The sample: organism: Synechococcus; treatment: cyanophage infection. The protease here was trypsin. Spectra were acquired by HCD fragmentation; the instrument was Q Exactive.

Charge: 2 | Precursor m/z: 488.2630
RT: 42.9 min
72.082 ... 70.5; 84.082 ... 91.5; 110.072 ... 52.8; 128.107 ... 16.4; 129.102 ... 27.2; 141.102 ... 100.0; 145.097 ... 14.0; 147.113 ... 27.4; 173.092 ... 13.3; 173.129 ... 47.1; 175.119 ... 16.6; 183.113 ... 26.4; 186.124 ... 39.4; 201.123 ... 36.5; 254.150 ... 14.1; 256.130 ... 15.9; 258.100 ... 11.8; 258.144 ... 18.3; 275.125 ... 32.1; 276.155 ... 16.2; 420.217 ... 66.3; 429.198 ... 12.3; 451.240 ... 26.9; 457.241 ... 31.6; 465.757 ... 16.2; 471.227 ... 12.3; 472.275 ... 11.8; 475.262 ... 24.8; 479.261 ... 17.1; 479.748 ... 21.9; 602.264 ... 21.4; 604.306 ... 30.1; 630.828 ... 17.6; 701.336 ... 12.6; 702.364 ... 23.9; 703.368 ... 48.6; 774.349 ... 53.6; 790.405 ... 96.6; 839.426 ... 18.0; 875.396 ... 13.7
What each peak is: 175.119 y1 +R, 475.262 y4 +ATQ, 604.306 y5 +E, 703.368 y6 +V, 790.405 y7 +S, 256.130 b2-NH3, 479.261 p-H2O++, 479.748 p-NH3++, 72.082 imm V
Leading candidate: K(+57.02)SVEATQR (70%); alternatively (+57.02)-KSVEATQR (15%)
The peaks do not settle the modification site.
Neutral mass: 974.511 Da